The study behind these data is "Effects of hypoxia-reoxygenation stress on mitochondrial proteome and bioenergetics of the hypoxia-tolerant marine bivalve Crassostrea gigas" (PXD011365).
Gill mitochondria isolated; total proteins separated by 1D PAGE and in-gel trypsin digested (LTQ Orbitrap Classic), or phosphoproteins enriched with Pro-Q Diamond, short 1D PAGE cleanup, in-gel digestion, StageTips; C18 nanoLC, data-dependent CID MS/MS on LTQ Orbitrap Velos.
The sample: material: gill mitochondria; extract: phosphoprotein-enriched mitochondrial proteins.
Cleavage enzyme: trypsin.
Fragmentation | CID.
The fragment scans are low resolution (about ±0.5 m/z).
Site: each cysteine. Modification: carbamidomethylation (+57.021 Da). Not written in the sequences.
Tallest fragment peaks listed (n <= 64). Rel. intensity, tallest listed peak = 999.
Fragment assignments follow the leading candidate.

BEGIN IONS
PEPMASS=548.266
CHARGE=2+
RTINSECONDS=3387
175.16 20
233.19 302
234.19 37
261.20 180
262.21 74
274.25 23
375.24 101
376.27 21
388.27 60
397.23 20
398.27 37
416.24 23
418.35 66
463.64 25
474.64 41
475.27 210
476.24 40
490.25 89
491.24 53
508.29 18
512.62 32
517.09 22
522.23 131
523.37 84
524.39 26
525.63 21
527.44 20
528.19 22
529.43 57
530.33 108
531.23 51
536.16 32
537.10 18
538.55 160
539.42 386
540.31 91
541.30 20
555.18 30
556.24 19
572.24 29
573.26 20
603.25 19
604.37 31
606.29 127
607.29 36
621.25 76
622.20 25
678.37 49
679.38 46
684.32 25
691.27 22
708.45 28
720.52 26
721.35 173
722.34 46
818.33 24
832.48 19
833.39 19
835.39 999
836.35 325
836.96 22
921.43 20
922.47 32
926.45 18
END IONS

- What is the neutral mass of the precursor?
  Computed: 1094.517 Da. Method: (m/z − 1.00728) × 2.

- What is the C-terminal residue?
  Arginine [R].

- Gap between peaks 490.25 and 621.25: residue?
  The residue matching the gap of 131.00 is methionine (M), residue mass 131.04.

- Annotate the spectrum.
  175.16 -> y1, 274.25 -> y2, 388.27 -> y3, 475.27 -> y4, 606.29 -> y5, 721.35 -> y6, 835.39 -> y7, 418.35 -> y7(2+), 261.20 -> b2, 375.24 -> b3, 490.25 -> b4, 621.25 -> b5, 708.45 -> b6, 921.43 -> b8, 818.33 -> y7-NH3, 603.25 -> b5-H2O, 691.27 -> b6-NH3, 233.19 -> a2, 539.42 -> precursor-H2O(2+), 376.27 -> b3 isotope, 476.24 -> y4 isotope, 607.29 -> y5 isotope, 622.20 -> b5 isotope, 722.34 -> y6 isotope, 836.35 -> y7 isotope

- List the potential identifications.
  FINDMSNVR
Probability: 0.99

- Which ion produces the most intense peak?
  The ion at m/z 835.39 is y7, corresponding to the last 7 residues (NDMSNVR), charge 1+.

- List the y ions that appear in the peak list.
  y1, y2, y3, y4, y5, y6 and y7.

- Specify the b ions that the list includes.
  b2, b3, b4, b5, b6 and b8.